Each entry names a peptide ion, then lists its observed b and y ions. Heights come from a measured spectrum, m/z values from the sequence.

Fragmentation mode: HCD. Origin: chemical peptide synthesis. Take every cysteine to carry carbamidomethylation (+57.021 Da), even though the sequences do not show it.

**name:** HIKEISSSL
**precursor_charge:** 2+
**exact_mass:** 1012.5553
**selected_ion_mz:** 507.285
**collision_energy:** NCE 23
m/e | rel_int | assignment
110.071 | 0.31 | Imm-H
132.102 | 0.22 | y1
219.134 | 0.84 | y2
251.150 | 0.62 | b2
306.166 | 0.17 | y3
354.706 | 0.15 | b6 2+
379.245 | 0.03 | b3
393.198 | 0.15 | y4
398.222 | 0.36 | b7 2+
441.738 | 1.00 | b8 2+
506.282 | 0.03 | y5
508.288 | 0.09 | b4
621.372 | 0.40 | b5
635.325 | 0.03 | y6
708.404 | 0.37 | b6
763.420 | 0.97 | y7
795.436 | 0.47 | b7
876.504 | 0.49 | y8
882.468 | 0.21 | b8
END

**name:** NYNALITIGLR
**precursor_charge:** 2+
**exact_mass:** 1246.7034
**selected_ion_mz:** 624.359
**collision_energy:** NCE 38
m/e | rel_int | assignment
175.119 | 0.38 | y1
278.114 | 0.75 | b2
288.203 | 0.05 | y2
345.224 | 0.28 | y3
392.156 | 0.35 | b3
458.309 | 0.19 | y4
463.194 | 0.23 | b4
559.356 | 0.76 | y5
576.278 | 0.02 | b5
672.440 | 1.00 | y6
785.524 | 0.67 | y7
856.561 | 0.53 | y8
970.604 | 0.85 | y9
1133.668 | 0.02 | y10
END

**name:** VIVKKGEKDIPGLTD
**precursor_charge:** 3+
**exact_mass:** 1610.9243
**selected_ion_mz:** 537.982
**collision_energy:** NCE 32
m/e | rel_int | assignment
134.045 | 0.45 | y1
213.160 | 0.46 | b2
235.092 | 1.00 | y2
312.228 | 0.06 | b3
441.792 | 0.02 | b8 2+
499.306 | 0.07 | b9 2+
502.251 | 0.10 | y5
555.848 | 0.17 | b10 2+
568.418 | 0.03 | b5
604.374 | 0.04 | b11 2+
615.335 | 0.02 | y6
632.885 | 0.67 | b12 2+
650.859 | 0.03 | y12 2+
689.427 | 1.00 | b13 2+
700.393 | 0.11 | y13 2+
739.951 | 0.09 | b14 2+
754.482 | 0.04 | b7
756.935 | 0.07 | y14 2+
1110.688 | 0.11 | b10
END

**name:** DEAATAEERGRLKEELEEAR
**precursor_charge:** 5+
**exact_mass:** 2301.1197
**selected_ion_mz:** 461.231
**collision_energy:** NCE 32
m/e | rel_int | assignment
175.119 | 0.21 | y1
245.077 | 0.34 | b2
246.156 | 0.32 | y2
316.114 | 0.05 | b3
375.199 | 0.29 | y3
495.943 | 0.05 | y12 3+
502.256 | 0.03 | y8 2+
504.241 | 0.23 | y4
538.957 | 0.09 | y13 3+
581.971 | 0.04 | y14 3+
605.650 | 0.37 | y15 3+
617.325 | 0.08 | y5
639.333 | 1.00 | y16 3+
663.012 | 0.52 | y17 3+
746.368 | 0.02 | y6
END

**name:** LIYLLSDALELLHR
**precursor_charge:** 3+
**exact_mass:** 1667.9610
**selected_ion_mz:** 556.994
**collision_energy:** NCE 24
m/e | rel_int | assignment
175.119 | 0.02 | y1
227.175 | 0.35 | b2
312.178 | 0.03 | y2
390.239 | 0.09 | b3
425.262 | 0.02 | y3
483.772 | 0.01 | y8 2+
503.323 | 0.02 | b4
527.288 | 0.10 | y9 2+
538.346 | 0.02 | y4
583.830 | 0.22 | y10 2+
640.372 | 0.16 | y11 2+
667.389 | 0.02 | y5
721.904 | 1.00 | y12 2+
778.446 | 0.06 | y13 2+
780.473 | 0.01 | y6
1053.569 | 0.02 | y9
1166.653 | 0.02 | y10
END

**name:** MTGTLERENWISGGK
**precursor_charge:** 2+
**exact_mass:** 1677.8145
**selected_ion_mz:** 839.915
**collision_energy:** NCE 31
m/e | rel_int | assignment
147.113 | 0.16 | y1
204.134 | 0.24 | y2
233.095 | 0.08 | b2
261.156 | 0.44 | y3
348.188 | 1.00 | y4
461.272 | 0.20 | y5
609.782 | 0.04 | b10 2+
647.351 | 0.08 | y6
723.870 | 0.12 | y13 2+
761.394 | 0.04 | y7
774.394 | 0.12 | y14 2+
890.437 | 0.04 | y8
918.435 | 0.08 | b8
1032.478 | 0.16 | b9
1046.538 | 0.04 | y9
1175.580 | 0.08 | y10
1218.557 | 0.24 | b10
1288.664 | 0.04 | y11
1331.641 | 0.28 | b11
1418.673 | 0.12 | b12
1446.734 | 0.04 | y13
1475.695 | 0.08 | b13
1532.716 | 0.08 | b14
END

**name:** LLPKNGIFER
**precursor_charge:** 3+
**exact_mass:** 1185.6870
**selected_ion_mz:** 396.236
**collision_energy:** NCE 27
m/e | rel_int | assignment
175.119 | 0.08 | y1
226.119 | 0.02 | y3 2+
227.175 | 0.15 | b2
304.162 | 0.04 | y2
432.240 | 0.21 | y7 2+
451.230 | 0.22 | y3
480.767 | 1.00 | y8 2+
537.309 | 0.04 | y9 2+
564.314 | 0.02 | y4
621.336 | 0.12 | y5
623.388 | 0.02 | b6
735.378 | 0.52 | y6
863.473 | 0.08 | y7
END

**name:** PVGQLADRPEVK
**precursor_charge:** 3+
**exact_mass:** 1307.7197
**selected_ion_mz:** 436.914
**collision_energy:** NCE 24
m/e | rel_int | assignment
147.113 | 0.09 | y1
197.128 | 0.13 | b2
246.181 | 0.21 | y2
254.150 | 0.02 | b3
314.692 | 0.03 | y5 2+
382.208 | 0.04 | b4
419.233 | 0.02 | b8 2+
464.267 | 0.04 | y8 2+
467.759 | 0.01 | b9 2+
472.277 | 0.02 | y4
495.293 | 0.02 | b5
528.296 | 0.03 | y9 2+
532.280 | 0.31 | b10 2+
556.807 | 1.00 | y10 2+
581.814 | 0.07 | b11 2+
606.341 | 0.56 | y11 2+
628.378 | 0.04 | y5
743.405 | 0.03 | y6
814.442 | 0.07 | y7
927.526 | 0.07 | y8
END

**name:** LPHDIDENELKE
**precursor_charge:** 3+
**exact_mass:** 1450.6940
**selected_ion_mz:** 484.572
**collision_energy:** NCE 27
m/e | rel_int | assignment
148.060 | 0.62 | y1
211.144 | 0.07 | b2
232.119 | 0.23 | b4 2+
259.645 | 0.02 | y4 2+
276.155 | 1.00 | y2
288.661 | 0.06 | b5 2+
316.666 | 0.13 | y5 2+
346.174 | 0.86 | b6 2+
348.203 | 0.10 | b3
381.187 | 0.02 | y6 2+
389.239 | 0.96 | y3
410.695 | 0.17 | b7 2+
438.701 | 0.02 | y7 2+
463.230 | 0.89 | b4
467.717 | 0.15 | b8 2+
518.282 | 0.53 | y4
532.238 | 0.11 | b9 2+
576.314 | 0.28 | b5
621.286 | 0.17 | y10 2+
632.325 | 0.67 | y5
669.812 | 0.53 | y11 2+
691.341 | 0.57 | b6
761.368 | 0.17 | y6
820.384 | 0.40 | b7
876.395 | 0.12 | y7
934.427 | 0.20 | b8
989.479 | 0.02 | y8
1063.469 | 0.16 | b9
1104.505 | 0.04 | y9
1176.553 | 0.07 | b10
END

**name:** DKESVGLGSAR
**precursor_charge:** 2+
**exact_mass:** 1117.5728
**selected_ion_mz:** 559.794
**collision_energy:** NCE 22
m/e | rel_int | assignment
175.119 | 0.06 | y1
244.129 | 0.65 | b2
246.156 | 0.03 | y2
333.188 | 0.06 | y3
373.172 | 0.51 | b3
390.210 | 0.36 | y4
460.204 | 0.16 | b4
502.280 | 1.00 | y10 2+
503.294 | 0.13 | y5
616.294 | 0.06 | b6
659.383 | 0.26 | y7
729.378 | 0.14 | b7
746.416 | 0.64 | y8
786.399 | 0.02 | b8
873.431 | 0.01 | b9
875.458 | 0.80 | y9
944.468 | 0.02 | b10
END

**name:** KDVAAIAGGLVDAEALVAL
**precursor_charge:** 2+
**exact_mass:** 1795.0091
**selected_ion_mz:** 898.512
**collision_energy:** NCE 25
m/e | rel_int | assignment
132.102 | 0.02 | y1
203.139 | 0.05 | y2
244.129 | 0.01 | b2
302.207 | 0.08 | y3
343.198 | 0.03 | b3
414.235 | 0.05 | b4
415.292 | 0.02 | y4
485.272 | 0.11 | b5
486.329 | 0.01 | y5
555.811 | 0.02 | b12 2+
591.330 | 0.04 | b13 2+
598.356 | 0.18 | b6
655.851 | 0.35 | b14 2+
669.393 | 0.13 | b7
691.370 | 1.00 | b15 2+
726.414 | 0.04 | b8
747.912 | 0.60 | b16 2+
783.436 | 0.13 | b9
797.446 | 0.39 | b17 2+
832.965 | 0.29 | b18 2+
896.520 | 0.04 | b10
995.588 | 0.07 | b11
1110.615 | 0.03 | b12
1181.652 | 0.03 | b13
1198.668 | 0.02 | y13
1310.695 | 0.05 | b14
1381.732 | 0.08 | b15
1494.816 | 0.04 | b16
END

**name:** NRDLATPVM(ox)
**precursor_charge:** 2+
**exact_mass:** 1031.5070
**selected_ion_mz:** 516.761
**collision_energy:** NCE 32
m/e | rel_int | assignment
166.053 | 1.00 | y1
265.122 | 0.13 | y2
271.151 | 0.03 | b2
336.177 | 0.03 | b6 2+
362.174 | 0.59 | y3
384.704 | 0.02 | b7 2+
386.178 | 0.05 | b3
463.222 | 0.08 | y4
499.262 | 0.06 | b4
570.299 | 0.21 | b5
671.347 | 0.89 | b6
768.400 | 0.02 | b7
867.468 | 0.51 | b8
END

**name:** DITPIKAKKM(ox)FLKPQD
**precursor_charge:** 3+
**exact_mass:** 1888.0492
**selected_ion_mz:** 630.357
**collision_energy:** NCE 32
m/e | rel_int | assignment
134.045 | 0.03 | y1
229.118 | 0.90 | b2
244.129 | 0.02 | y4 2+
262.103 | 0.07 | y2
330.166 | 0.26 | b3
359.156 | 1.00 | y3
447.723 | 0.01 | y7 2+
487.251 | 0.14 | y4
498.316 | 0.03 | b9 2+
511.771 | 0.06 | y8 2+
540.303 | 0.03 | b5
571.834 | 0.01 | b10 2+
575.818 | 0.03 | y9 2+
600.335 | 0.04 | y5
611.337 | 0.08 | y10 2+
675.384 | 0.27 | y11 2+
701.910 | 0.01 | b12 2+
731.926 | 0.10 | y12 2+
747.404 | 0.07 | y6
765.957 | 0.02 | b13 2+
780.453 | 0.57 | y13 2+
830.976 | 0.20 | y14 2+
867.530 | 0.01 | b8
894.439 | 0.04 | y7
1022.534 | 0.02 | y8
1150.629 | 0.02 | y9
1221.666 | 0.02 | y10
END

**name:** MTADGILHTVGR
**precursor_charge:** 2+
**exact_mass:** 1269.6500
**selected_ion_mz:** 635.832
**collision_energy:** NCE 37
m/e | rel_int | assignment
175.119 | 0.28 | y1
232.140 | 0.19 | y2
233.095 | 0.30 | b2
331.209 | 0.15 | y3
341.703 | 0.13 | y6 2+
426.756 | 0.20 | y8 2+
432.257 | 0.50 | y4
476.181 | 0.07 | b5
484.270 | 0.11 | y9 2+
519.788 | 0.09 | y10 2+
569.315 | 0.77 | y5
570.312 | 0.21 | y11 2+
682.399 | 1.00 | y6
795.484 | 0.15 | y7
852.505 | 0.70 | y8
967.532 | 0.46 | y9
1038.569 | 0.64 | y10
1139.617 | 0.21 | y11
END